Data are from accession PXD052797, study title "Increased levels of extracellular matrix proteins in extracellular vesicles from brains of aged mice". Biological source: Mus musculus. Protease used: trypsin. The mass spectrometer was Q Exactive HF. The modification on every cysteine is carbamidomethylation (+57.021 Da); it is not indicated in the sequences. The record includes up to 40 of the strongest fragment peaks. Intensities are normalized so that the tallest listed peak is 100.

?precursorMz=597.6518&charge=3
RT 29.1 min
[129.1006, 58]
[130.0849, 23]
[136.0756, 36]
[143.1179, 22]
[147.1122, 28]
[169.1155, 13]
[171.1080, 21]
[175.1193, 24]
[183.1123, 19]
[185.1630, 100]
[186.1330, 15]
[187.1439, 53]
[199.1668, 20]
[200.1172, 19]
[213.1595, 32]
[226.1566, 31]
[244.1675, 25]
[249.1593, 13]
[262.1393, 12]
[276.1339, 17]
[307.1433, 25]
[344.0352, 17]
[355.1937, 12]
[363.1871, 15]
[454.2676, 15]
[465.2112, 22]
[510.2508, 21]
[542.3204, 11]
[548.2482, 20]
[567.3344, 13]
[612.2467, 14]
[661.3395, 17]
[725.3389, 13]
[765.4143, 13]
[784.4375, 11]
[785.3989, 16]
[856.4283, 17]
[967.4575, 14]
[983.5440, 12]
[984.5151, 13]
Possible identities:
#1 VATDPKEVLLLM(ox)SACK | fairly high, 90%
Precursor error: +1.0 ppm
Share of listed intensity explained: 28%
Cleavages seen: 5 of 15
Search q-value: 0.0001
Species: Mus musculus
Precursor neutral mass: 1789.934 Da
Peaks accounted for:
[129.1006, 58] <y1-H2O>
[130.0849, 23] <y1-NH3>
[136.0756, 36] <unassigned>
[143.1179, 22] <a2>
[147.1122, 28] <y1>
[169.1155, 13] <unassigned>
[171.1080, 21] <unassigned>
[175.1193, 24] <unassigned>
[183.1123, 19] <unassigned>
[185.1630, 100] <unassigned>
[186.1330, 15] <unassigned>
[187.1439, 53] <unassigned>
[199.1668, 20] <unassigned>
[200.1172, 19] <unassigned>
[213.1595, 32] <unassigned>
[226.1566, 31] <unassigned>
[244.1675, 25] <a3>
[249.1593, 13] <unassigned>
[262.1393, 12] <unassigned>
[276.1339, 17] <unassigned>
[307.1433, 25] <y2>
[344.0352, 17] <unassigned>
[355.1937, 12] <unassigned>
[363.1871, 15] <unassigned>
[454.2676, 15] <unassigned>
[465.2112, 22] <y4>
[510.2508, 21] <unassigned>
[542.3204, 11] <unassigned>
[548.2482, 20] <y5-CH4SO>
[567.3344, 13] <unassigned>
[612.2467, 14] <y5>
[661.3395, 17] <unassigned>
[725.3389, 13] <y6>
[765.4143, 13] <unassigned>
[784.4375, 11] <unassigned>
[785.3989, 16] <unassigned>
[856.4283, 17] <unassigned>
[967.4575, 14] <unassigned>
[983.5440, 12] <unassigned>
[984.5151, 13] <unassigned>